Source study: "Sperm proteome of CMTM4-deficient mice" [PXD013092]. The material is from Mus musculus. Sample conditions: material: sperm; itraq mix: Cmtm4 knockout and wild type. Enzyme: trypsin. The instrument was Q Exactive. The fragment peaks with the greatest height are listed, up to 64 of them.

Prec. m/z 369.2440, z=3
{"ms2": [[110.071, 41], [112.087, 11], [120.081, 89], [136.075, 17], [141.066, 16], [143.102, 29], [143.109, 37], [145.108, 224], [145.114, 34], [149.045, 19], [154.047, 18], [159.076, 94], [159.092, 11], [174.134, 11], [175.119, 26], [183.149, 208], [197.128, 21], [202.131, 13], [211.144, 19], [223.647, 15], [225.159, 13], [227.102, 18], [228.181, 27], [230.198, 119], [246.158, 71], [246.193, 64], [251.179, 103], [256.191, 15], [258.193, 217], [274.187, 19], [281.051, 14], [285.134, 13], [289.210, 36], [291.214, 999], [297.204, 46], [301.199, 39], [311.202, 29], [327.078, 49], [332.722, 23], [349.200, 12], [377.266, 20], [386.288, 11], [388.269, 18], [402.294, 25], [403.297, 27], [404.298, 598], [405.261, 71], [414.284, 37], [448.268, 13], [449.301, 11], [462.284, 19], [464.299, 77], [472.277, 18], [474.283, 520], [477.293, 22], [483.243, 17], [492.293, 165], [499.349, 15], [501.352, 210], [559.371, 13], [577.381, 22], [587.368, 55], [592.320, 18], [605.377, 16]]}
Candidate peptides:
1) [+144.1021]-LSFILPK[+144.1021]	high
Chemical formula: C49[13C]6H92N10[15N]2O11 | Matched intensity: 63% | Bonds covered: 5 of 6
Peak assignments:
291.214,y1
388.269,y2
501.352,y3
251.179,y3++
258.193,b1
492.293,b3
605.377,b4
274.187,y1-NH3
474.283,b3-H2O
587.368,b4-H2O
230.198,a1
464.299,a3
577.381,a4
183.149,int. LP-CO
211.144,int. LP
120.081,imm(F)
145.108,tag ion